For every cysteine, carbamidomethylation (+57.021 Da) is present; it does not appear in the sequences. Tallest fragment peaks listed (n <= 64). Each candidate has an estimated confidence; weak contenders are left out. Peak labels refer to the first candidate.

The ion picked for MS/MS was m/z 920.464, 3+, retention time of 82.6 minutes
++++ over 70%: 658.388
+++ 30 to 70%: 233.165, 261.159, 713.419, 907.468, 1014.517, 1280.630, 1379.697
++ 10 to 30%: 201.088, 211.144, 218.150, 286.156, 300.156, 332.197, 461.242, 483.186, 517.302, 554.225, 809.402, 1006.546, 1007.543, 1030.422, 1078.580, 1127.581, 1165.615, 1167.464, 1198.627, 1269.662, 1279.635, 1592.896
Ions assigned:
ion	m/z
y2+ +AK	218.150
y5+ +LAD	517.302
y7+ +PV	713.419
y10+ +ADD	1014.517
y11+ +I	1127.581
y12+ +A	1198.627
y13+ +A	1269.662
y16+ +PLL	1592.896
b4+	483.186
b5+ +A	554.225
b9+	1030.422
b10+ +H	1167.464
int IAD	300.156
Putative IDs:
* DETHAYSPEHPLLAAIADDPVLADAK: very likely
PTMs: none
Chemical formula: C122H187N31O42
Calculated mass: 2758.3450 Da
Share of listed intensity explained: 36%
Backbone bonds with an ion: 11 of 25
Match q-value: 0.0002
Measured neutral mass: 2758.370 Da
Order taken from the database: D1-H4, Y6-E9, P11-L13, A17-D19, P20-V21, L22-D24, A25-K26

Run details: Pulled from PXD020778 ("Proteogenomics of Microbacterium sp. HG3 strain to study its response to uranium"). Sample species: Microbacterium sp. Conditions of this sample: strain: HG3. The digestion used trypsin. MS/MS acquired on Q Exactive HF.